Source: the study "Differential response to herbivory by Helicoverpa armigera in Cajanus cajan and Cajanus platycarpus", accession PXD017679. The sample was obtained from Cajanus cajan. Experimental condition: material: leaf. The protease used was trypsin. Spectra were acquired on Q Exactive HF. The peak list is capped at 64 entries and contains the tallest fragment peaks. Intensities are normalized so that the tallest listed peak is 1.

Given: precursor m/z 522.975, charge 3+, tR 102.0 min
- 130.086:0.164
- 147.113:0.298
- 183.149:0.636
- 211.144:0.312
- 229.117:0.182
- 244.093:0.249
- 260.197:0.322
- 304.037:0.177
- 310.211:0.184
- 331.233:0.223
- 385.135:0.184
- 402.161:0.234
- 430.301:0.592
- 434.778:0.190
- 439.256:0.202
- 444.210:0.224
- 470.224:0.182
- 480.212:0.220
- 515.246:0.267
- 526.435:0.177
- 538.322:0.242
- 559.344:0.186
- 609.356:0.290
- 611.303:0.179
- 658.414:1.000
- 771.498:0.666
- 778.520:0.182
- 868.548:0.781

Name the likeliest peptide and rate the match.
1) LSNEALAPLVEVALK (99%)

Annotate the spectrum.
130.086 y1-NH3, 147.113 y1, 183.149 internal PL-CO, 211.144 internal PL, 229.117 internal VE, 244.093 internal NE, 260.197 y2, 310.211 internal PLV, 331.233 y3, 402.161 internal SNEA, 430.301 y4, 434.778 y8^2+, 439.256 internal PLVE, 444.210 b4, 515.246 b5, 538.322 internal PLVEV, 559.344 y5, 609.356 internal PLVEVA, 611.303 b6-NH3, 658.414 y6, 771.498 y7, 868.548 y8

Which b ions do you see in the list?
b4 and b5.

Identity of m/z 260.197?
Identity of m/z 260.197: y2 - the last 2 residues (LK), charge 1+.

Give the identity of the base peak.
m/z 658.414 represents y6, namely the last 6 residues (VEVALK), charge 1+.